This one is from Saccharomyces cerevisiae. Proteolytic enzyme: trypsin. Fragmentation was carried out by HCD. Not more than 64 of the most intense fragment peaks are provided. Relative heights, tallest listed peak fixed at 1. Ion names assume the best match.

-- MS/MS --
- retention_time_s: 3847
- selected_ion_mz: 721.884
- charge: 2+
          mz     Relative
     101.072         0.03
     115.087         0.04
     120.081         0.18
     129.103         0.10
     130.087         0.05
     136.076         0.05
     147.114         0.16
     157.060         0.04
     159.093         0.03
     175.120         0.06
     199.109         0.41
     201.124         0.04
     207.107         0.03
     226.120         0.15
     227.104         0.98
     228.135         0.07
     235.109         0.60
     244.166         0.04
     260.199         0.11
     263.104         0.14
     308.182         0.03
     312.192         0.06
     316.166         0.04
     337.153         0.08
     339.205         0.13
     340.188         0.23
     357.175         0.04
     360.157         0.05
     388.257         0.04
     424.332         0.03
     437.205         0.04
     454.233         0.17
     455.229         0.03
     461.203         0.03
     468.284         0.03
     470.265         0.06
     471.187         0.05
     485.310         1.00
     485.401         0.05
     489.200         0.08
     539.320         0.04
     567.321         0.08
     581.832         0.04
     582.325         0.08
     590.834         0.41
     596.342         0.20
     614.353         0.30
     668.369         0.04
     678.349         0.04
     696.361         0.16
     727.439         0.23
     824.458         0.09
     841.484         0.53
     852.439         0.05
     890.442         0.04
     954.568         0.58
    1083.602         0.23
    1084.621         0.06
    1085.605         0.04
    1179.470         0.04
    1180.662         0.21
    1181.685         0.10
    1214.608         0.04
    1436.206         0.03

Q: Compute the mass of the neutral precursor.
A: Neutral mass = 2 × (m/z − 1.00728) = 1441.753 Da.

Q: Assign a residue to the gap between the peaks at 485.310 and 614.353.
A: Spacing 129.043 -> glutamate (E), residue mass 129.043.

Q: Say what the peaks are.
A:
147.114  y1
260.199  y2
388.257  y3
485.310  y4
614.353  y5
727.439  y6
841.484  y7
954.568  y8
1083.602  y9
1180.662  y10
590.834  y10++
263.104  b2
360.157  b3
489.200  b4
129.103  y1-H2O
130.087  y1-NH3
468.284  y4-NH3
596.342  y5-H2O
824.458  y7-NH3
581.832  y10-H2O++
582.325  y10-NH3++
471.187  b4-H2O
235.109  a2
461.203  a4
199.109  internal PE-CO
226.120  internal PQ
227.104  internal PE
228.135  internal IN
339.205  internal PQL
340.188  internal PEI
454.233  internal PEIN
470.265  internal EINI
696.361  internal PEINIE
101.072  immonium Q
120.081  immonium F

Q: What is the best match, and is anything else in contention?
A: {"DFPEINIEPQLK": "99%"}

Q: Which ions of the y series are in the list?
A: y1, y2, y3, y4, y5, y6, y7, y8, y9 and y10.

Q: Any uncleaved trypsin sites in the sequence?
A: No.

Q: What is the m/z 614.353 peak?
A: At m/z 614.353: y5, corresponding to the last 5 residues (EPQLK), charge 1+.